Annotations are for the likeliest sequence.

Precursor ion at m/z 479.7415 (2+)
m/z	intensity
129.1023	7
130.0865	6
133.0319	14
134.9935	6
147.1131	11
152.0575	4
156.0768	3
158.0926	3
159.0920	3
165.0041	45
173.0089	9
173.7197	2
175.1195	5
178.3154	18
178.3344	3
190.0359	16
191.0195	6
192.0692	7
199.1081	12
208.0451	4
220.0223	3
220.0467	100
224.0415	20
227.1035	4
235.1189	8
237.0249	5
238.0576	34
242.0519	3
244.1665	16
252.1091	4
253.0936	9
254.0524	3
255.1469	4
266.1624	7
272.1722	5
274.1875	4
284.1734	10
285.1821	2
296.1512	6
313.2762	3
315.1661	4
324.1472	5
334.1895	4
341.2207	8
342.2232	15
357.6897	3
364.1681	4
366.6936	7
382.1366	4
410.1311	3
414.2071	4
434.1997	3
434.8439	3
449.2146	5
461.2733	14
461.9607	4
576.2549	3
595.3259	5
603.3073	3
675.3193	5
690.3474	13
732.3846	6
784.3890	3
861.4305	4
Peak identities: 147.1131 y1, 284.1734 y2, 595.3259 y5, 732.3846 y6, 366.6936 y6²⁺, 861.4305 y7, 227.1035 b2, 364.1681 b3, 576.2549 b5, 675.3193 b6, 129.1023 y1-H2O, 130.0865 y1-NH3, 266.1624 y2-H2O, 357.6897 y6-H2O²⁺, 199.1081 a2
Leading candidate: PEHDPVHK
Est. probability: 0.75
Measured neutral mass: 957.468 Da

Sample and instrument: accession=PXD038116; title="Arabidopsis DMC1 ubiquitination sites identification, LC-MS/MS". Recorded for this sample: organism: Arabidopsis thaliana; material: recombinant DMC1 protein purified from Escherichia coli; treatment: in vitro ubiquitination assay. Proteins were subjected to digestion with trypsin. The data come from Orbitrap Fusion Lumos.